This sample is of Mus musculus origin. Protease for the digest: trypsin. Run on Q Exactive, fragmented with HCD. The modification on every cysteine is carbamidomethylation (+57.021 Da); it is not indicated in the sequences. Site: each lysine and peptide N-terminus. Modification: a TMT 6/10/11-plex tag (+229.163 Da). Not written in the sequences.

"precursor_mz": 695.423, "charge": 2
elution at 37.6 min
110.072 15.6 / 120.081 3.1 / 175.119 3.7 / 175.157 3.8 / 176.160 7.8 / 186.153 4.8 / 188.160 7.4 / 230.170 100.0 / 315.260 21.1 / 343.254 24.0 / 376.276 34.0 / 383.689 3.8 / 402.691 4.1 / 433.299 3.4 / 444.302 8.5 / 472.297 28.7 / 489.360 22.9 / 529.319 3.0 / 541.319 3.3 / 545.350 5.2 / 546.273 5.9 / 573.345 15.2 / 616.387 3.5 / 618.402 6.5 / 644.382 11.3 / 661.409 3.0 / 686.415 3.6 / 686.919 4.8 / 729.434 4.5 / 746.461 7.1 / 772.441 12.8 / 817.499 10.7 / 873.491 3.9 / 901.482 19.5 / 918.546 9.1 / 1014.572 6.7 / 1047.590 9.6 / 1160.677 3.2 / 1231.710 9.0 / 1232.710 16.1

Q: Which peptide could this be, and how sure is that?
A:
#1 LETAQELK (0.99)

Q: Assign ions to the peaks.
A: 376.276 is y1; 489.360 is y2; 618.402 is y3; 746.461 is y4; 817.499 is y5; 918.546 is y6; 1047.590 is y7; 343.254 is b1; 472.297 is b2; 573.345 is b3; 644.382 is b4; 772.441 is b5; 901.482 is b6; 1014.572 is b7; 729.434 is y4-17; 315.260 is a1; 444.302 is a2; 545.350 is a3; 616.387 is a4; 873.491 is a6; 686.415 is parent-18^2+; 230.170 is cleaved tag; 686.919 is parent-18^2+ isotope

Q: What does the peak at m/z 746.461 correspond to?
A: The ion y4 accounts for m/z 746.461: the last 4 residues (QELK), charge 1+.